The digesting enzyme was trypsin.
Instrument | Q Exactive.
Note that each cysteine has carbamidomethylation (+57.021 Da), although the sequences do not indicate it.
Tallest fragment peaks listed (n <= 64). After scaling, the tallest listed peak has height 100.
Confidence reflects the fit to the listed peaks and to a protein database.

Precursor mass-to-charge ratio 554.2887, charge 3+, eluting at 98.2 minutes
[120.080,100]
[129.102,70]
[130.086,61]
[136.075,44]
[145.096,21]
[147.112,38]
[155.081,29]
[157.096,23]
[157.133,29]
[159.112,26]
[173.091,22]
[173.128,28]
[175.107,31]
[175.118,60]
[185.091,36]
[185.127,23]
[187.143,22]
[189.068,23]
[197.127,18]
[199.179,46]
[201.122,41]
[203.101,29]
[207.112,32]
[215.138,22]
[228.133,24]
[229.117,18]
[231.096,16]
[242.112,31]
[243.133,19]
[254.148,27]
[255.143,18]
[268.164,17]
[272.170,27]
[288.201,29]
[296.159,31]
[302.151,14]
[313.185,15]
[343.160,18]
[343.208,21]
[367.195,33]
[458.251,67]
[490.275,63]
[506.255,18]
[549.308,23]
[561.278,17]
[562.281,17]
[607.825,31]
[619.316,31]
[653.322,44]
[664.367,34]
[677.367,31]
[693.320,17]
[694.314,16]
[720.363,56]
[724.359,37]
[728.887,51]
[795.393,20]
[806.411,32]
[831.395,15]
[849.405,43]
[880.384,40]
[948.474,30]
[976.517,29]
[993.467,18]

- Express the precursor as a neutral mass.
  Mass (neutral) 1659.844 Da, computed as (m/z − 1.00728) × 3.

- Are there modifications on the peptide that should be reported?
  No, none.

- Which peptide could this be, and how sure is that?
  1) ATSISPGVVETEFAPR | 0.99

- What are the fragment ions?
  immonium F = 120.080 | a2 = 145.096 | b2-H2O = 155.081 | b2 = 173.091 | y1 = 175.118 | b3-H2O = 242.112 | int(PGV) = 254.148 | y2-NH3 = 255.143 | y2 = 272.170 | y3 = 343.208 | y4 = 490.275 | y5 = 619.316 | y6 = 720.363 | y7-H2O = 831.395 | y7 = 849.405 | y8 = 948.474